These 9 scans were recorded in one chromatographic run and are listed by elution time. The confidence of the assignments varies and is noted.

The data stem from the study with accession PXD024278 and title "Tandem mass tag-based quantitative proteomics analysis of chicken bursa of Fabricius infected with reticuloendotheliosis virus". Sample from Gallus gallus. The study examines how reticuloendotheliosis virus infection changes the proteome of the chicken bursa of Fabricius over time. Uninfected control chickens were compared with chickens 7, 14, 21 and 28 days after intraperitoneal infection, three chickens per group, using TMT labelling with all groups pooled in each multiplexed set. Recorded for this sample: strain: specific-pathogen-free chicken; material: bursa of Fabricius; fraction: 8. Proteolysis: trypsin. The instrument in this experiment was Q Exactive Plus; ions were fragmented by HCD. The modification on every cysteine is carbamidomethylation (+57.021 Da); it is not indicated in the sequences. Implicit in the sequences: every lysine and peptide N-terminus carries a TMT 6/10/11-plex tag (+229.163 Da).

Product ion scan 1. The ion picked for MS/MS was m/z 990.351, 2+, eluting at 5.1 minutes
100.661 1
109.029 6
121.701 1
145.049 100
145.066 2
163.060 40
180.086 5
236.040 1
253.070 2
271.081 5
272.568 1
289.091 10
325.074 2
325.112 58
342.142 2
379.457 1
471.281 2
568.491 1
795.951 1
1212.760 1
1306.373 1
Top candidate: no peptide assigned

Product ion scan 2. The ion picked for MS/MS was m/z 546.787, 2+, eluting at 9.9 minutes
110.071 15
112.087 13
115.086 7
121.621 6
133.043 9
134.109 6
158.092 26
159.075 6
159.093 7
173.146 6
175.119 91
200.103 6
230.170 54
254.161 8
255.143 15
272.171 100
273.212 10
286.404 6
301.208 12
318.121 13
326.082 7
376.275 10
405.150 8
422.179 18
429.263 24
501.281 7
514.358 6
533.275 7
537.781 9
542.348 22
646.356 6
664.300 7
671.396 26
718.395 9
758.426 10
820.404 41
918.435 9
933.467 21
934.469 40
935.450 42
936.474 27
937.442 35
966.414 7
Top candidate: AQLESCR
Conf.: leaning, 80%
Ions assigned: 175.12 y1, 422.18 y3, 664.30 y5, 301.21 b1, 429.26 b2, 542.35 b3, 671.40 b4, 758.43 b5, 158.09 y1-NH3, 318.12 y2-NH3, 405.15 y3-NH3, 273.21 a1, 514.36 a3, 537.78 p-H2O(2+), 112.09 R-NH3 immonium, 133.04 C(cam) immonium, 230.17 intact tag, 159.09 y1-NH3 M+1

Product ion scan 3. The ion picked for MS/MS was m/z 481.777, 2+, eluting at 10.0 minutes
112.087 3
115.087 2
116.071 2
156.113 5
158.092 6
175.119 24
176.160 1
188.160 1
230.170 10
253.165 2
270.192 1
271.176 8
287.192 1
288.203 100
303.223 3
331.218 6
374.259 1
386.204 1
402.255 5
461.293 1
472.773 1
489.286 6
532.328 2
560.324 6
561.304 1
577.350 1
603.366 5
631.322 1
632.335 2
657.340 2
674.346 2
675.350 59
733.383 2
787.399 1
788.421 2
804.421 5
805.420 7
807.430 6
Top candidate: TASADLR
Conf.: fairly confident, 90%
Calculated mass: 961.5395 Da
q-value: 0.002
Stretches of unproven order: none
Ions assigned: 175.12 y1, 288.20 y2, 561.30 y5, 632.34 y6, 331.22 b1, 402.26 b2, 489.29 b3, 560.32 b4, 675.35 b5, 158.09 y1-NH3, 270.19 y2-H2O, 271.18 y2-NH3, 386.20 y3-NH3, 657.34 b5-H2O, 303.22 a1, 374.26 a2, 461.29 a3, 532.33 a4, 472.77 p-H2O(2+), 112.09 R-NH3 immonium, 230.17 intact tag

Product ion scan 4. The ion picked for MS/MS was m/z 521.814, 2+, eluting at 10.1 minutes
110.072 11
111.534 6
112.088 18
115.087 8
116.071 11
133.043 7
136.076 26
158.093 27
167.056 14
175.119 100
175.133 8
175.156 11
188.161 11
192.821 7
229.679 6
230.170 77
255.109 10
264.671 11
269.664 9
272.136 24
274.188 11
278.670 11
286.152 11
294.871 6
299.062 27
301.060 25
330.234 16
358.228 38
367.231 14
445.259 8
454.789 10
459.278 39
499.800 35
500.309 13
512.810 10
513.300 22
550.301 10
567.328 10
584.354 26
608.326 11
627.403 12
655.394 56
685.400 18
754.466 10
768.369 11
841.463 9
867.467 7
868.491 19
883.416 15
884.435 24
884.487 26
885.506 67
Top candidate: QTPVVNR
Conf.: leaning, 65%
Ions assigned: 175.12 y1, 584.35 y5, 685.40 y6, 358.23 b1, 459.28 b2, 655.39 b4, 754.47 b5, 158.09 y1-NH3, 272.14 y2-NH3, 567.33 y5-NH3, 330.23 a1, 627.40 a4, 512.81 p-H2O(2+), 513.30 p-NH3(2+), 112.09 R-NH3 immonium, 230.17 intact tag

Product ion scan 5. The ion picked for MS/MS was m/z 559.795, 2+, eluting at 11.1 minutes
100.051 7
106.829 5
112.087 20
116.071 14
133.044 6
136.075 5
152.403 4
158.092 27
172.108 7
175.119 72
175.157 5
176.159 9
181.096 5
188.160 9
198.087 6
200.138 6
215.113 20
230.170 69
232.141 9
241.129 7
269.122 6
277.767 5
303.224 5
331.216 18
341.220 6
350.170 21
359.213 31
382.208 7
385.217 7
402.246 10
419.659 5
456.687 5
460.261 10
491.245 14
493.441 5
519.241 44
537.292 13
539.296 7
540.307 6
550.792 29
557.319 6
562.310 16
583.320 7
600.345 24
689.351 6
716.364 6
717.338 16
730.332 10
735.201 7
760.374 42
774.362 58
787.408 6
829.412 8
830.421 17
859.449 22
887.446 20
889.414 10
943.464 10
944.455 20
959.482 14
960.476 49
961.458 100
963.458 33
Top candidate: ECPTGIGR
Conf.: leaning, 75%
Ions assigned: 175.12 y1, 232.14 y2, 402.25 y4, 600.35 y6, 760.37 y7, 359.21 b1, 519.24 b2, 717.34 b4, 774.36 b5, 887.45 b6, 944.46 b7, 158.09 y1-NH3, 215.11 y2-NH3, 385.22 y4-NH3, 583.32 y6-NH3, 331.22 a1, 491.25 a2, 689.35 a4, 859.45 a6, 550.79 p-H2O(2+), 112.09 R-NH3 immonium, 133.04 C(cam) immonium, 230.17 intact tag

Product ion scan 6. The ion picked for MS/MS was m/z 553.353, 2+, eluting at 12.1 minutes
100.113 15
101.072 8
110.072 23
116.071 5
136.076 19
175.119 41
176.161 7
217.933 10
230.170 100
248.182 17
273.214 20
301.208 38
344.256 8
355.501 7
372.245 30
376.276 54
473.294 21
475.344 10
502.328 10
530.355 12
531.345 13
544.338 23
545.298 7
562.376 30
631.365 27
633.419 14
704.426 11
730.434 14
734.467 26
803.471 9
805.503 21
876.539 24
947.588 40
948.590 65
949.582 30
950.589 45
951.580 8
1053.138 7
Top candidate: AATASVK
Conf.: fairly confident, 90%
Also possible: AATTGVK, doubtful, 5%
Another sequence also explains some of the peaks.
Calculated mass: 1104.6909 Da
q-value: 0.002
Protein match: ATP5E synthase (ATP5E, A0A8V0YNP2)
Stretches of unproven order: none
Ions assigned for the first candidate: 376.28 y1, 475.34 y2, 562.38 y3, 633.42 y4, 734.47 y5, 805.50 y6, 301.21 b1, 372.25 b2, 473.29 b3, 544.34 b4, 631.37 b5, 730.43 b6, 273.21 a1, 344.26 a2, 230.17 intact tag

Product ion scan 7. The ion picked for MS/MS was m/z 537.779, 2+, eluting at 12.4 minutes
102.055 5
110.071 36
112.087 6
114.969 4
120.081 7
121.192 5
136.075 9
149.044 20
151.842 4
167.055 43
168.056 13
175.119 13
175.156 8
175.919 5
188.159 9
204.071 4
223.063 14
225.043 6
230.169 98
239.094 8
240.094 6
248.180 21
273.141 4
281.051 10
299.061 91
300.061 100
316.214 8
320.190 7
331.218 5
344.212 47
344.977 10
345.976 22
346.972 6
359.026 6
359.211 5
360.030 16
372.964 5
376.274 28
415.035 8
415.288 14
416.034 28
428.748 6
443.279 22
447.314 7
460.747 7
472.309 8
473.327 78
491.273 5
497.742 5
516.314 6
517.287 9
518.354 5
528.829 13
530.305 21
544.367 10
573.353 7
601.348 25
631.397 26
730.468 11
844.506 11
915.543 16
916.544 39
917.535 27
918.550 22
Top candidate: unidentified

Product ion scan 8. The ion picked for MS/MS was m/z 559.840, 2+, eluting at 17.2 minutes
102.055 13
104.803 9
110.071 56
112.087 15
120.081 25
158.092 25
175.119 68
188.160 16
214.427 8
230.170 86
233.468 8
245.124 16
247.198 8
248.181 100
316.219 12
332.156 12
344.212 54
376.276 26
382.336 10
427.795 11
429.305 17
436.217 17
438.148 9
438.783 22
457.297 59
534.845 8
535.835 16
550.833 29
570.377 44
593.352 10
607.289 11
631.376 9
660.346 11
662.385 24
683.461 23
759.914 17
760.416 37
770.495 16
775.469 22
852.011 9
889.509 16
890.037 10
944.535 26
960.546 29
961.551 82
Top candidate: NIIISSSR
Conf.: fairly confident, 90%
Calculated mass: 1117.6658 Da
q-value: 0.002
Protein match: HIVEP zinc finger 2 (HIVEP2, A0A8V0XT29)
Stretches of unproven order: none
Ions assigned: 175.12 y1, 436.22 y4, 662.39 y6, 775.47 y7, 344.21 b1, 457.30 b2, 570.38 b3, 683.46 b4, 770.50 b5, 158.09 y1-NH3, 245.12 y2-NH3, 332.16 y3-NH3, 316.22 a1, 429.31 a2, 550.83 p-H2O(2+), 112.09 R-NH3 immonium, 230.17 intact tag

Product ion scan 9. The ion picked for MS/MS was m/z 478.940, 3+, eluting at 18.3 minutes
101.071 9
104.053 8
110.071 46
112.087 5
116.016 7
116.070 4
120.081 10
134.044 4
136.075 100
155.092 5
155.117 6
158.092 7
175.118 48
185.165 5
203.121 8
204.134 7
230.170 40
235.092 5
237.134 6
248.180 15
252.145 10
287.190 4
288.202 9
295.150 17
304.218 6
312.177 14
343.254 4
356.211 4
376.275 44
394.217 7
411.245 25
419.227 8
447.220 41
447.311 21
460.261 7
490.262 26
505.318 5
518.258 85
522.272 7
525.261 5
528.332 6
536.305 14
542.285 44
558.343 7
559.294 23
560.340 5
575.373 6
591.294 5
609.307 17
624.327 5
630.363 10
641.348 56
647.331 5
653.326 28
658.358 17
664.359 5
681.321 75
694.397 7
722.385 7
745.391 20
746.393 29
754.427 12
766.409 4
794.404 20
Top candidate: AEEVLQCK
Conf.: leaning, 70%
Ions assigned: 376.28 y1, 536.31 y2, 664.36 y3, 559.29 b3, 658.36 b4, 647.33 y3-NH3, 630.36 a4, 101.07 Q immonium, 230.17 intact tag